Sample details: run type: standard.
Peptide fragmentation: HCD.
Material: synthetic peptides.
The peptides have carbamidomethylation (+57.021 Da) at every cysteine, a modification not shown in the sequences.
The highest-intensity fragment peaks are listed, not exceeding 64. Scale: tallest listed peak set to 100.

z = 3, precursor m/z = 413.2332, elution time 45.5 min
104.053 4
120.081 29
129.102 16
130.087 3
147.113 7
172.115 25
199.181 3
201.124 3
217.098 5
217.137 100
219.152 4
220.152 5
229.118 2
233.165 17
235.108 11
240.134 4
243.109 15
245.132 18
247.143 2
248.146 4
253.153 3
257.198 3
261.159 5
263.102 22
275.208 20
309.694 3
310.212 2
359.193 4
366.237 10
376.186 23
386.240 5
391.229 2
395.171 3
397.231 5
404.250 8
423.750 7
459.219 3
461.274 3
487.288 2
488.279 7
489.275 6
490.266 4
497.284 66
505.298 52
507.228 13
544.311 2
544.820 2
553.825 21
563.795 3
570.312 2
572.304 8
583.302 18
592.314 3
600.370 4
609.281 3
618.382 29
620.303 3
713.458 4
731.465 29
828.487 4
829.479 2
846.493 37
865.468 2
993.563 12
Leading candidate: MIFDLLTEKK
Probability correct: 0.99
Modifications: none
Chemical formula: C57H96N12O16S
Error: -0.8 ppm
Matched intensity: 80%
Backbone bonds with an ion: 9 of 9
Order not fixed by the main ion series: none
Peak assignments: {"y1": 147.113, "y2": 275.208, "y3": 404.250, "y4": 505.298, "y4 2+": 253.153, "y5": 618.382, "y5 2+": 309.694, "y6": 731.465, "y6 2+": 366.237, "y7": 846.493, "y7 2+": 423.750, "y8": 993.563, "y8 2+": 497.284, "y9 2+": 553.825, "b2": 245.132, "b4": 507.228, "y1-H2O": 129.102, "y1-NH3": 130.087, "y2-H2O": 257.198, "y3-H2O": 386.240, "y4-H2O": 487.288, "y5-H2O": 600.370, "y6-H2O": 713.458, "y7-H2O": 828.487, "y9-H2O 2+": 544.820, "a2": 217.137, "internal DL-CO": 201.124, "internal DL": 229.118, "internal IF-CO": 233.165, "internal FD-CO": 235.108, "internal IF": 261.159, "internal FD": 263.102, "internal TEK": 359.193, "internal IFD": 376.186, "imm M": 104.053, "imm F": 120.081}